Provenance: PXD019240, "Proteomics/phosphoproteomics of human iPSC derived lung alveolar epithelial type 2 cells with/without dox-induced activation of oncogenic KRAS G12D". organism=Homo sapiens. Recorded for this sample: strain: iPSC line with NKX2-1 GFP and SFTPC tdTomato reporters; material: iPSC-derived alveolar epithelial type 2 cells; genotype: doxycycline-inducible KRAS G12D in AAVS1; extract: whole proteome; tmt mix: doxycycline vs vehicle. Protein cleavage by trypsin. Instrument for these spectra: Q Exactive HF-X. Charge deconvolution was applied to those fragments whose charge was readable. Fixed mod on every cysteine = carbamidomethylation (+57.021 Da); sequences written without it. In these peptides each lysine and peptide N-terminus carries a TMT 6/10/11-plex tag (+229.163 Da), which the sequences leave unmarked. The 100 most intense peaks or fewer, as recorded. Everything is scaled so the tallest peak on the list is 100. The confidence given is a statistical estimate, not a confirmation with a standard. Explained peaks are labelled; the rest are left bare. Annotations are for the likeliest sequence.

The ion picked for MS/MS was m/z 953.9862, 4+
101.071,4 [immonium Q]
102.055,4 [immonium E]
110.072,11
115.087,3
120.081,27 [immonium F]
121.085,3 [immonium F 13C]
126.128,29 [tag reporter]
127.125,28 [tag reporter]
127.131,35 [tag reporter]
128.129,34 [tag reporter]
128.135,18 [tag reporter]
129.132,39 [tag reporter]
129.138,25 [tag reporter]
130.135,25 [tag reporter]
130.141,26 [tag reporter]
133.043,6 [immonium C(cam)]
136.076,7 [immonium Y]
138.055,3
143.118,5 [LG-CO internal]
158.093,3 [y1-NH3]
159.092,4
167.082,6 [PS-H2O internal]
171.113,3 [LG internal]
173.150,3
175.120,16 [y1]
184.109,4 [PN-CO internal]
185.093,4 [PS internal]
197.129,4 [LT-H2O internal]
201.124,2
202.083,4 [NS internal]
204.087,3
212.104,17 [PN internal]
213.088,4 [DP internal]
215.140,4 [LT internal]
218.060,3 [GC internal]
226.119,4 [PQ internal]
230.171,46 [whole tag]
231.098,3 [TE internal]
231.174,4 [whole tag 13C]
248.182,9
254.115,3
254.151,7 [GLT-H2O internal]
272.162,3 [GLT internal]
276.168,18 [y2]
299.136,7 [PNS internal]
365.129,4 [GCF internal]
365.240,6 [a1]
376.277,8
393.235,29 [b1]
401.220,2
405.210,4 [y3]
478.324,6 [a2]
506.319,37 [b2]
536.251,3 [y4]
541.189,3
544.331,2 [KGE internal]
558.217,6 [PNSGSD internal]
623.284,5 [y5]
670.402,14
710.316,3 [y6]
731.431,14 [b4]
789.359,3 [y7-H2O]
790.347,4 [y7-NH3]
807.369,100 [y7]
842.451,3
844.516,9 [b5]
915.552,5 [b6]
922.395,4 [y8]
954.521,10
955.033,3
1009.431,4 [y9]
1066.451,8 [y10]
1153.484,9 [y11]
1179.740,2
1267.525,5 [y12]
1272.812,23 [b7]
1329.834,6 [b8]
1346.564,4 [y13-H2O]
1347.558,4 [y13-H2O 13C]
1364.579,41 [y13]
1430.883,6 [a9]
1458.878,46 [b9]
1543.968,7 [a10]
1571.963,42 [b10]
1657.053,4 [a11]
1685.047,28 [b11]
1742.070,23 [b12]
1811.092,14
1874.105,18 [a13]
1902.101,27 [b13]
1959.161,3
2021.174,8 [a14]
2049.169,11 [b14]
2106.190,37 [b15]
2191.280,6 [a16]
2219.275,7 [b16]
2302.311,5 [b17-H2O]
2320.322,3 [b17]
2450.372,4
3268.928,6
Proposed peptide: YLPQLAKGELLGCFGLTEPNSGSDPSSMETR 99%
Mods: only the fixed ones
Calculated mass: 3811.9167 Da
Precursor mass error: -0.3 ppm
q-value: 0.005
Source protein: Glutaryl-CoA dehydrogenase, mitochondrial (GCDH, Q92947)
Protein's organism: Homo sapiens
Stretches of unproven order: P3-Q4